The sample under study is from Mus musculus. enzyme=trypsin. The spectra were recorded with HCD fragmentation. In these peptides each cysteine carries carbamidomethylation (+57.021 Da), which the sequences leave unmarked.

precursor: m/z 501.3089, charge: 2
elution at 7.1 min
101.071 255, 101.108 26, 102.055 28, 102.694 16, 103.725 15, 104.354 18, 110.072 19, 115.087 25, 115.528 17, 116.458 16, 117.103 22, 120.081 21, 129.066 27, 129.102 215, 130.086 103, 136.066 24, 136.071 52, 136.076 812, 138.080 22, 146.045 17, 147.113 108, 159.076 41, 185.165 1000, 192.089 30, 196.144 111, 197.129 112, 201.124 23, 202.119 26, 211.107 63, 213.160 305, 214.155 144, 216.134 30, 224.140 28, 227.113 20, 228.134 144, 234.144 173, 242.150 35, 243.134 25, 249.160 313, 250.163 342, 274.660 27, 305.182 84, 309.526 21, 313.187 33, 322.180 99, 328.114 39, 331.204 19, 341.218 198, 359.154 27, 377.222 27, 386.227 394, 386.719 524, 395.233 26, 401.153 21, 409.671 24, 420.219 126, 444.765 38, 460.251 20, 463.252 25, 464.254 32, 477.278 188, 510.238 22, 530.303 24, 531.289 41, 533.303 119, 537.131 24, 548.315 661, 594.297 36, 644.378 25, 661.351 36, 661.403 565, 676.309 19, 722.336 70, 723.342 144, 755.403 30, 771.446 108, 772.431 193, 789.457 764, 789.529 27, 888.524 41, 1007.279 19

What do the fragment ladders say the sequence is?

Precursor: m/z 501.3089; charge: 2+; neutral mass: 1000.603 Da.

y ladder from the C-terminus, baseline water + proton = 19.018:
y1 147.113: +128.095 = K
y2 234.144: +87.031 = S
y4 477.278: +243.134 = a gap that could be D + K, or R + S
y5 548.315: +71.037 = A
y6 661.403: +113.088 = L/I
y7 789.457: +128.054 = Q
y8 888.524: +99.067 = V
End of the y ladder to MH+: 113.09 = L/I

b series, read from the N-terminus, beginning at a proton (1.007):
b2 213.160: +212.153 = a gap that could be L/I + V
b3 341.218: +128.058 = Q

Reading, N- to C-terminus: LVQLA[gap 243.134]SK (unresolved stretches are given as masses). I and L are not distinguished.

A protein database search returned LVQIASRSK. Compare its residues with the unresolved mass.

SR weighs 243.133, for the gap of 243.134.
The peptide's calculated mass is 1000.603 Da.

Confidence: confident, 99%
Fragment ions: 101.071 -> Q immonium; 101.108 -> K immonium; 129.102 -> y1-H2O; 130.086 -> y1-NH3; 147.113 -> y1; 159.076 -> internal AS; 185.165 -> a2; 213.160 -> b2; 214.155 -> internal QI-CO; 216.134 -> y2-H2O; 228.134 -> internal VQ; 234.144 -> y2; 242.150 -> internal QI; 274.660 -> y5++; 313.187 -> internal QIA; 331.204 -> y6++; 341.218 -> b3; 386.227 -> y7-H2O++; 386.719 -> y7-NH3++; 395.233 -> y7++; 444.765 -> y8++; 460.251 -> y4-NH3; 477.278 -> y4; 530.303 -> y5-H2O; 531.289 -> y5-NH3; 548.315 -> y5; 644.378 -> y6-NH3; 661.403 -> y6; 771.446 -> y7-H2O; 772.431 -> y7-NH3; 789.457 -> y7; 888.524 -> y8